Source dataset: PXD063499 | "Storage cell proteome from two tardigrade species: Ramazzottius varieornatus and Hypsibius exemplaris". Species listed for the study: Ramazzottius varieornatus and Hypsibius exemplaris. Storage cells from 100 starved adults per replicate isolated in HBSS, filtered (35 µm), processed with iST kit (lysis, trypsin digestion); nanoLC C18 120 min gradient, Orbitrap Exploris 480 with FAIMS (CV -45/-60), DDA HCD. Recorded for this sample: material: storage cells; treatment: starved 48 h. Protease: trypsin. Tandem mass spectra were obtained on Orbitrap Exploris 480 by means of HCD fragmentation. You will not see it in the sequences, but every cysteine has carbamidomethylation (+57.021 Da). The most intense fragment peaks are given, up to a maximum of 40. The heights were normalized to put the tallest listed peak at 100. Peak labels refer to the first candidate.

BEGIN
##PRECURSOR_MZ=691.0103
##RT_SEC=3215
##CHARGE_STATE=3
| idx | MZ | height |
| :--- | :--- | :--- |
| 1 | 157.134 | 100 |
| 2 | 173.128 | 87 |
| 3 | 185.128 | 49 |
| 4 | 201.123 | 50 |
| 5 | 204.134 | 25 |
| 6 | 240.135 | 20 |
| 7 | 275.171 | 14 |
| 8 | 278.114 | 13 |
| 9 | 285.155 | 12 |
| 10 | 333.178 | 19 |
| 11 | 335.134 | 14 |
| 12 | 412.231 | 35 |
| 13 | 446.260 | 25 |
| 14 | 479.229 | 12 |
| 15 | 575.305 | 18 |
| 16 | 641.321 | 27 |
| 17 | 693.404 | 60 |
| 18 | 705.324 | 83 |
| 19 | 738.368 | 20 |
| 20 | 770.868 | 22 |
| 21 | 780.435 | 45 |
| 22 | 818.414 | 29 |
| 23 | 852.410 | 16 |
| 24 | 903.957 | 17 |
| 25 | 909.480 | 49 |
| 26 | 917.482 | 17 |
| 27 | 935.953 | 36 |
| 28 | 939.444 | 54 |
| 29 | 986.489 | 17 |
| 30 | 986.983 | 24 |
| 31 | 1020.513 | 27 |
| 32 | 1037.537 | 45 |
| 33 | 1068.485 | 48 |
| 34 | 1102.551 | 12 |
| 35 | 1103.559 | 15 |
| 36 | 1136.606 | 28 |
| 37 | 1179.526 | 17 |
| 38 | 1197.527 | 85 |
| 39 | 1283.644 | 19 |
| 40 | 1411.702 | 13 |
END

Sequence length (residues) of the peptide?
Peptide length = 19 residues.

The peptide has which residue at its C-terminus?
That is lysine (K).

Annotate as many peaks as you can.
275.171 [y2 +QK] | 412.231 [y3 +H] | 693.404 [y6 +PAL] | 780.435 [y7 +S] | 909.480 [y8 +E] | 1037.537 [y9 +Q] | 1136.606 [y10 +V] | 1283.644 [y11 +M[Oxidation]] | 1411.702 [y12 +Q] | 770.868 [y13^2+ +E] | 935.953 [y17^2+] | 201.123 [b2 +VT] | 1020.513 [y9-17] | 903.957 [y17-64^2+] | 240.135 [b3-18] | 173.128 [a2]

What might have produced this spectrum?
1) VTGSSVEQM[Oxidation]VQESPALHQK - 0.99
Likely also present: ALEESNYELEGK, 2+, precursor 691.33. Ions: 185.128 [b2] | 204.134 [y2] | 333.178 [y3] | 446.260 [y4] | 575.305 [y5] | 738.368 [y6] | 852.410 [y7] | 939.444 [y8] | 1068.485 [y9] | 1197.527 [y10]